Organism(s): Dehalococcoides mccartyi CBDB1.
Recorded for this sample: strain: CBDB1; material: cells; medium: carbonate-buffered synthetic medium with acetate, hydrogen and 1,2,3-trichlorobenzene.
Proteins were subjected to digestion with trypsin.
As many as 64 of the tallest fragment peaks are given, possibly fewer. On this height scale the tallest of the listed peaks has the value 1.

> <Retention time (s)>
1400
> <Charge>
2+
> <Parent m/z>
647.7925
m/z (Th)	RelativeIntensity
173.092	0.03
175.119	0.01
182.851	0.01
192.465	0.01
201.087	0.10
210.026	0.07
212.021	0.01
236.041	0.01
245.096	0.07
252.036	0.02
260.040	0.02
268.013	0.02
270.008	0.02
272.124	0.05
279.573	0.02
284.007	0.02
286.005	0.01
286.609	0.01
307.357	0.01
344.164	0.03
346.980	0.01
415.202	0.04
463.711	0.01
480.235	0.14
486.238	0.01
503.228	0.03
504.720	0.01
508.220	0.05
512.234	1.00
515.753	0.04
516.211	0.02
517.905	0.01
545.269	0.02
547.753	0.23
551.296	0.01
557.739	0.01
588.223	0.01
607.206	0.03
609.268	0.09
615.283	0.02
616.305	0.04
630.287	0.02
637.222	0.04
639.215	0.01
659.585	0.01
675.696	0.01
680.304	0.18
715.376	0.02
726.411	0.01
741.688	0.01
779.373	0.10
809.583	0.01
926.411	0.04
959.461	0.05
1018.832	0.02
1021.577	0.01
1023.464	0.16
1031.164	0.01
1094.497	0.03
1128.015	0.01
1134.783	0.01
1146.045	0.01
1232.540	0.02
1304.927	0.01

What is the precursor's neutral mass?
That works out to 1293.570 Da: (m/z − 1.00728) × 2.

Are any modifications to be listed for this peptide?
Yes. Modification entry: oxidation on M5 and oxidation on M10.

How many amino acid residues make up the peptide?
12 residues.

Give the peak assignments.
y_9^2+ at 512.234, y_10^2+ at 547.753, y_6 at 680.304, y_9 at 1023.464, y_9-64^2+ at 480.235, b_2 at 201.087, y_7 at 779.373, y_5 at 609.268, int. PM(+15.99) at 245.096, y_4 at 508.220, b_3 at 272.124, y_9-64 at 959.461, y_8 at 926.411, y_10-64^2+ at 515.753, y_6-64 at 616.305, int. APM(+15.99)V at 415.202, int. PM(+15.99)V at 344.164, y_10 at 1094.497, y_9-18^2+ at 503.228, a_2 at 173.092, y_7-64 at 715.376, b_5 at 516.211, b_6 at 615.283, y_5-64 at 545.269, y_8^2+ at 463.711, y_1 at 175.119

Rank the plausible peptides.
AEAPM(+15.99)VATGM(+15.99)ER
Probability: 0.99

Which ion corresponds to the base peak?
The peak at m/z 512.234 comes from y_9^2+, that is, the last 9 residues (PMVATGMER), charge 2+.

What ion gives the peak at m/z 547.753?
The signal at m/z 547.753 corresponds to y_10^2+, namely the last 10 residues (APMVATGMER), charge 2+.

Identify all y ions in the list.
y1, y4, y5, y6, y7, y8, y9 and y10.